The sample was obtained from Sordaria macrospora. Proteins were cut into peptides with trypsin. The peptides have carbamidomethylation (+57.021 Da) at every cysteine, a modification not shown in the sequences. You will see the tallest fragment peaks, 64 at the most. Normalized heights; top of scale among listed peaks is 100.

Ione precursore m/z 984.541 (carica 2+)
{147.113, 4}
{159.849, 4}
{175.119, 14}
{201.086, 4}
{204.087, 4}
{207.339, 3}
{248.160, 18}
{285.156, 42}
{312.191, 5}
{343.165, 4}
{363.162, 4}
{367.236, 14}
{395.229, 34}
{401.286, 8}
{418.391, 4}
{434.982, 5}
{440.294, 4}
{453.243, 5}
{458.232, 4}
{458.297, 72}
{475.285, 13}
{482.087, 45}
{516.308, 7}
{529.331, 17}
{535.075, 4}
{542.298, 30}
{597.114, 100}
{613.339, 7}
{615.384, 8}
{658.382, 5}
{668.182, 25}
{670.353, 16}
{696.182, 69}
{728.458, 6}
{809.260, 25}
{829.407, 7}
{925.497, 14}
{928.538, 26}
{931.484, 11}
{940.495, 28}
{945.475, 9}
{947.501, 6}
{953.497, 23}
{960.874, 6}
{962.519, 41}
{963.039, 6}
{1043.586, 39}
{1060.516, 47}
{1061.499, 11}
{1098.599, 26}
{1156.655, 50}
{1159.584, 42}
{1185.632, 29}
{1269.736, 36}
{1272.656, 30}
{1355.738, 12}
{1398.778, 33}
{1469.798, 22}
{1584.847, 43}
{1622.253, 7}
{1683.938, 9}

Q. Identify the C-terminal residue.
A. Residue: arginine (R).

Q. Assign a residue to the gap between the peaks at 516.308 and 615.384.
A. They sit 99.076 apart, and that matches valine (V) (residue mass 99.068).

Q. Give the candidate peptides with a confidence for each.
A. VGQVDAELLDAELVDLLR
Reliability: 0.99

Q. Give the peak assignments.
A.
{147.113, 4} [?]
{159.849, 4} [?]
{175.119, 14} [y_1+]
{201.086, 4} [?]
{204.087, 4} [?]
{207.339, 3} [?]
{248.160, 18} [?]
{285.156, 42} [b_3+]
{312.191, 5} [?]
{343.165, 4} [?]
{363.162, 4} [?]
{367.236, 14} [?]
{395.229, 34} [?]
{401.286, 8} [y_3+]
{418.391, 4} [?]
{434.982, 5} [?]
{440.294, 4} [?]
{453.243, 5} [?]
{458.232, 4} [?]
{458.297, 72} [?]
{475.285, 13} [?]
{482.087, 45} [?]
{516.308, 7} [y_4+]
{529.331, 17} [?]
{535.075, 4} [?]
{542.298, 30} [?]
{597.114, 100} [?]
{613.339, 7} [?]
{615.384, 8} [y_5+]
{658.382, 5} [?]
{668.182, 25} [?]
{670.353, 16} [?]
{696.182, 69} [?]
{728.458, 6} [y_6+]
{809.260, 25} [?]
{829.407, 7} [?]
{925.497, 14} [b_9+]
{928.538, 26} [y_8+]
{931.484, 11} [?]
{940.495, 28} [?]
{945.475, 9} [?]
{947.501, 6} [?]
{953.497, 23} [?]
{960.874, 6} [?]
{962.519, 41} [?]
{963.039, 6} [?]
{1043.586, 39} [?]
{1060.516, 47} [?]
{1061.499, 11} [?]
{1098.599, 26} [?]
{1156.655, 50} [y_10+]
{1159.584, 42} [?]
{1185.632, 29} [?]
{1269.736, 36} [y_11+]
{1272.656, 30} [?]
{1355.738, 12} [?]
{1398.778, 33} [y_12+]
{1469.798, 22} [?]
{1584.847, 43} [y_14+]
{1622.253, 7} [?]
{1683.938, 9} [?]

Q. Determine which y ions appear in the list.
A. y1, y3, y4, y5, y6, y8, y10, y11, y12 and y14.

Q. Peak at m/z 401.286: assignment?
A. The signal at m/z 401.286 corresponds to y_3+, namely the last 3 residues (LLR), charge 1+.